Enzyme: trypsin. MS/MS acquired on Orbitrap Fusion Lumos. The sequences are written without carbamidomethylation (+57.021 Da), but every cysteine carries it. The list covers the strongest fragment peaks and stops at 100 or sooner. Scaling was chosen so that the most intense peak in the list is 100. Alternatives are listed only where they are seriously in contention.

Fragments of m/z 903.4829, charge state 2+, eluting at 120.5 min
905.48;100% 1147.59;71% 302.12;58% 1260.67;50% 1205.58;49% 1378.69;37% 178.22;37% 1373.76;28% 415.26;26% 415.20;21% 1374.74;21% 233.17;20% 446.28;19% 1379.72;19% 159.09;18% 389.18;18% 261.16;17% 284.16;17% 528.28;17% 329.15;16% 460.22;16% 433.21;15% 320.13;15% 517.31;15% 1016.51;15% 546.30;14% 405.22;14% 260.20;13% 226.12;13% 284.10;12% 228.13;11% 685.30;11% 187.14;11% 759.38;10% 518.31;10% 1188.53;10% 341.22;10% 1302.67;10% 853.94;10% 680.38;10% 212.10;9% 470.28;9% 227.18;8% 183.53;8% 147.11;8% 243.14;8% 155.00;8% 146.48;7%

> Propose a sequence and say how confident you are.
MSTLLINQPQYAWLK
Confidence: high
Lower-ranked matches: none

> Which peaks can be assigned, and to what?
147.11 = y1 | 159.09 = W immonium | 226.12 = internal QP | 227.18 = internal LL | 228.13 = internal IN | 260.20 = y2 | 302.12 = b3-H2O | 320.13 = b3 | 341.22 = internal LIN | 389.18 = internal PQY | 405.22 = a4 | 415.20 = b4-H2O | 433.21 = b4 | 446.28 = y3 | 460.22 = internal PQYA | 517.31 = y4 | 528.28 = b5-H2O | 546.30 = b5 | 680.38 = y5 | 759.38 = internal PQYAWL | 905.48 = y7 | 1016.51 = y8-NH3 | 1147.59 = y9 | 1260.67 = y10 | 1373.76 = y11